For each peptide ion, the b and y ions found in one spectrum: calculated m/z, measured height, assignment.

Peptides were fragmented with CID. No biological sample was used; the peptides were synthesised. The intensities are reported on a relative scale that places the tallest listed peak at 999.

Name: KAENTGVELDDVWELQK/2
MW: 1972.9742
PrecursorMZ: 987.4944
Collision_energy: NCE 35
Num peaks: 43
329.18 40 b3+
388.26 180 y3+
415.21 20 b8++
443.22 40 b4+
471.75 10 b9++
516.75 20 y8++
517.30 220 y4+
529.26 10 b10++
544.27 80 b5+
601.29 30 b6+
636.31 10 b12++
637.82 30 y10++
687.35 10 y11++
700.36 270 b7+
703.38 529 y5+
715.86 20 y12++
729.35 60 b13++
766.39 30 y13++
793.87 130 b14++
802.45 579 y6+
823.41 60 y14++
829.41 310 b8+
850.41 60 b15++
914.44 170 b16++
917.47 559 y7+
923.45 140 y16++
942.49 260 b9+
1032.50 450 y8+
1057.52 430 b10+
1145.58 500 y9+
1172.54 539 b11+
1271.61 500 b12+
1274.63 999 y10+
1373.69 200 y11+
1430.72 509 y12+
1457.69 300 b13+
1531.76 230 y13+
1586.73 360 b14+
1645.81 220 y14+
1699.82 320 b15+
1774.85 70 y15+
1827.88 90 b16+
1845.89 70 y16+

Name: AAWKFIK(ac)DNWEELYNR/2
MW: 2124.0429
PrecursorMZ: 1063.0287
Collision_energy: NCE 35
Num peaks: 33
329.16 20 b3+
452.23 260 y3+
457.26 40 b4+
501.77 10 b8++
565.31 240 y4+
604.32 220 b5+
694.35 250 y5+
717.41 380 b6+
761.37 20 y11++
823.39 230 y6+
834.90 10 y12++
837.42 10 b13++
887.51 420 b7+
898.95 270 y13++
918.95 90 b14++
975.97 40 b15++
991.99 509 y14++
1002.54 509 b8+
1009.47 240 y7+
1027.51 40 y15++
1116.58 70 b9+
1123.52 759 y8+
1238.54 679 y9+
1302.66 40 b10+
1408.65 999 y10+
1431.71 130 b11+
1521.73 569 y11+
1560.75 160 b12+
1668.80 709 y12+
1673.83 170 b13+
1796.90 30 y13+
1836.90 90 b14+
1950.94 40 b15+

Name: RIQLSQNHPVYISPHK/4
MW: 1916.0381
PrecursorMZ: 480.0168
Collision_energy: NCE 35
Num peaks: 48
147.11 30 y1+
191.12 10 y3++
199.63 50 b3++
234.63 70 y4++
248.81 30 y6+++
256.17 20 b4++
270.19 80 b2+
281.83 20 y7+++
284.17 90 y2+
291.17 50 y5++
299.69 140 b5++
314.18 20 y8+++
326.51 20 b8+++
358.86 40 b9+++
359.87 30 y9+++
363.72 50 b6++
372.71 60 y6++
381.22 190 y3+
391.89 50 b10+++
398.25 330 b3+
422.24 70 y7++
440.57 40 y11+++
446.24 20 b11+++
468.26 380 y4+
469.58 170 y12+++
470.77 999 y8++
489.27 30 b8++
507.27 60 y13+++
511.34 240 b4+
512.95 60 b13+++
537.79 50 b9++
539.30 80 y9++
545.30 50 b14+++
549.96 30 y14+++
587.33 440 b10++
590.98 130 b15+++
596.32 200 y10++
598.37 170 b5+
660.35 280 y11++
668.86 400 b11++
703.86 430 y12++
725.40 230 b12++
726.43 60 b6+
744.40 50 y6+
760.40 120 y13++
768.92 20 b13++
840.47 20 b7+
940.53 30 y8+

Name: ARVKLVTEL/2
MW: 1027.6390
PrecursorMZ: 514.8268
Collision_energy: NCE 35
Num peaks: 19
228.15 50 b2+
261.14 80 y2+
284.70 20 b5++
327.21 50 b3+
334.23 80 b6++
362.19 310 y3+
384.76 160 b7++
401.26 120 y7++
449.28 739 b8++
455.31 210 b4+
461.26 80 y4+
479.31 50 y8++
568.39 230 b5+
574.34 30 y5+
667.46 999 b6+
702.44 20 y6+
768.51 270 b7+
801.51 90 y7+
897.55 60 b8+

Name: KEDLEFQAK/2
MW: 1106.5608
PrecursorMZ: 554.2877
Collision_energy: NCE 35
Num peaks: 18
218.15 81 y2+
258.14 67 b2+
346.21 27 y3+
368.21 13 y6++
373.17 135 b3+
425.72 27 y7++
445.72 27 b7++
486.26 54 b4+
490.24 13 y8++
493.28 310 y4+
615.30 135 b5+
622.32 189 y5+
735.40 351 y6+
762.37 67 b6+
850.43 688 y7+
890.43 135 b7+
961.46 270 b8+
979.47 999 y8+